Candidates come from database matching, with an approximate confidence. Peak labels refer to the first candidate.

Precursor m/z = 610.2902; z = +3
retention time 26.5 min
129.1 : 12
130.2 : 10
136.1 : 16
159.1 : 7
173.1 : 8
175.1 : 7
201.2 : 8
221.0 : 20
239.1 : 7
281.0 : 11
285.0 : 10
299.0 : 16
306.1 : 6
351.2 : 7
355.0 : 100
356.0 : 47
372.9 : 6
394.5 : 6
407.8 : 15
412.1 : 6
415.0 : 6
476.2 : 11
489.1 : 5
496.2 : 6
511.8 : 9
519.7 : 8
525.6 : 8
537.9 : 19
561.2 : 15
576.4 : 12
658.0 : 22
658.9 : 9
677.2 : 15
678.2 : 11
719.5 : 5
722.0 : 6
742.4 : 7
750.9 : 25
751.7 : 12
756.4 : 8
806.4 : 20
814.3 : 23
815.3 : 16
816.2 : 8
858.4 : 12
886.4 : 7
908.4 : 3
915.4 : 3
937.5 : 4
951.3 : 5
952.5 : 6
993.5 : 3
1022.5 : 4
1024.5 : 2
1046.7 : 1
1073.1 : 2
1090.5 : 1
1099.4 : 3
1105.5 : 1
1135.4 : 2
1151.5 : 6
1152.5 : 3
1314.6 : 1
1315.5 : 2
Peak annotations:
175.1	y1
306.1	y2
677.2	y6
814.3	y7
407.8	y7 2+
951.3	y8
476.2	y8 2+
1022.5	y9
511.8	y9 2+
1151.5	y10
576.4	y10 2+
1314.6	y11
658.0	y11 2+
750.9	y12 2+
858.4	y14 2+
201.2	b2
173.1	a2
136.1	Imm-Y
159.1	Imm-W
Proposed sequence: LSQWYEAHHGSLNMR [0.95]
Mods: none | Elemental formula: C80H117N25O23S | Theoretical neutral mass: 1827.8475 Da | Mass error: +0.7 ppm | Share of listed intensity explained: 31% | Bonds covered: 11 of 14 | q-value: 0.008 | Protein's organism: Xenopus laevis | Precursor neutral mass: 1827.849 Da | Order taken from the database: G10-N13

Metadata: Organism(s): Xenopus laevis. Experimental condition: material: egg extract; extract: biotinylated H3.3 N-terminal tail peptide pull-down, streptavidin beads. Proteolytic enzyme: trypsin. MS instrument: Orbitrap Fusion | fragmentation: HCD. Fragment masses are of low resolution, good to about 0.5 m/z.